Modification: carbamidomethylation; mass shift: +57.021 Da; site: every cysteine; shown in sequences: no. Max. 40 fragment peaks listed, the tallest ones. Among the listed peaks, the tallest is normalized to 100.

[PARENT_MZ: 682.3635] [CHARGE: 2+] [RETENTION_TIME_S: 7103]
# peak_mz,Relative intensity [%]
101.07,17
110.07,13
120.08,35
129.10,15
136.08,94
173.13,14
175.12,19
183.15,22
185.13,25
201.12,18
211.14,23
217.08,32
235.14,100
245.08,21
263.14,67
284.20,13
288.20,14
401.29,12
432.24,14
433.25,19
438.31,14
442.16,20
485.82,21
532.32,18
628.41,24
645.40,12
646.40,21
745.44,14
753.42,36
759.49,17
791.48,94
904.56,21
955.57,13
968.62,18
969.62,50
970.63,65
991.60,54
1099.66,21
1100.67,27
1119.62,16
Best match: DEQSIYNLILR [0.99]
Share of listed intensity explained: 36% | Observed mass: 1362.712 Da | Order taken from the database: D1-E2, N7-L8
What each peak is:
| m/z | ion |
|---|---|
| 101.07 | imm(Q) |
| 136.08 | imm(Y) |
| 175.12 | y1 |
| 217.08 | a2 |
| 245.08 | b2 |
| 288.20 | y2 |
| 401.29 | y3 |
| 442.16 | b4-H2O |
| 628.41 | y5 |
| 791.48 | y6 |
| 904.56 | y7 |
| 991.60 | y8 |

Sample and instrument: The digestion used trypsin. The data were collected using HCD fragmentation.